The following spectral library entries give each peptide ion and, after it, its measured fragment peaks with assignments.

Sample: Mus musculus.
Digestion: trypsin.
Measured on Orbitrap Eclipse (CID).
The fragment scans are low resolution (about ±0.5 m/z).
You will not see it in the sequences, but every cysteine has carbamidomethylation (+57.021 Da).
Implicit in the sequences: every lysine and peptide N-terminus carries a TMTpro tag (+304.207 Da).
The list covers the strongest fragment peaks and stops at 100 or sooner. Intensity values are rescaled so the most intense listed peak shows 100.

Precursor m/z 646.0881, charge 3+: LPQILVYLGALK
x = 333.97, I = 1
x = 378.61, I = 2
x = 387.78, I = 2
x = 388.22, I = 3
x = 434.50, I = 2
x = 435.28, I = 6
x = 447.06, I = 2
x = 450.16, I = 4
x = 451.27, I = 80, label = y1
x = 452.33, I = 5, label = y1 M+1
x = 460.25, I = 1
x = 470.23, I = 1
x = 484.85, I = 23, label = y6(2+) or b6(2+)
x = 485.71, I = 1
x = 512.16, I = 2
x = 516.34, I = 1
x = 519.79, I = 2
x = 525.52, I = 1
x = 526.57, I = 1
x = 535.13, I = 1
x = 536.04, I = 1
x = 538.50, I = 1
x = 546.39, I = 3, label = y2-H2O
x = 547.24, I = 17, label = y2-NH3
x = 550.29, I = 1
x = 552.14, I = 2
x = 552.69, I = 2
x = 563.36, I = 2
x = 564.29, I = 18, label = y2
x = 564.92, I = 9
x = 565.58, I = 1
x = 566.51, I = 37, label = b7(2+)
x = 568.09, I = 2
x = 569.14, I = 2
x = 570.34, I = 2
x = 570.93, I = 1
x = 572.11, I = 2
x = 573.09, I = 1
x = 582.34, I = 5
x = 587.57, I = 3
x = 589.52, I = 3
x = 591.94, I = 1
x = 592.47, I = 2
x = 596.31, I = 3
x = 597.34, I = 1
x = 600.24, I = 1
x = 601.05, I = 1
x = 602.72, I = 2
x = 614.72, I = 2
x = 618.33, I = 4
x = 622.23, I = 2
x = 623.00, I = 36, label = b8(2+)
x = 624.10, I = 2
x = 625.77, I = 1
x = 627.21, I = 1
x = 628.24, I = 6
x = 629.35, I = 2
x = 630.68, I = 1
x = 632.27, I = 2
x = 634.17, I = 4
x = 635.29, I = 11, label = y3
x = 635.96, I = 1
x = 636.38, I = 3
x = 636.97, I = 3
x = 651.39, I = 12, label = b9(2+)
x = 652.02, I = 2
x = 657.89, I = 1
x = 674.45, I = 2
x = 674.96, I = 2
x = 686.18, I = 4
x = 686.98, I = 100, label = b10(2+)
x = 688.11, I = 3
x = 691.18, I = 2
x = 692.55, I = 18, label = y4
x = 693.41, I = 1, label = y4 M+1
x = 695.60, I = 1
x = 701.30, I = 2
x = 704.79, I = 2
x = 710.27, I = 2
x = 733.17, I = 1
x = 742.75, I = 4
x = 743.57, I = 86, label = b11(2+)
x = 750.83, I = 2
x = 756.54, I = 3, label = b4
x = 766.11, I = 1
x = 778.05, I = 2
x = 781.60, I = 3
x = 790.39, I = 2
x = 803.48, I = 2
x = 805.67, I = 4, label = y5
x = 819.85, I = 2
x = 824.82, I = 2
x = 828.66, I = 2
x = 840.37, I = 2
x = 869.41, I = 2
x = 879.69, I = 2
x = 880.28, I = 1
x = 903.43, I = 5
x = 904.00, I = 3
x = 968.62, I = 6
Probability correct: 99%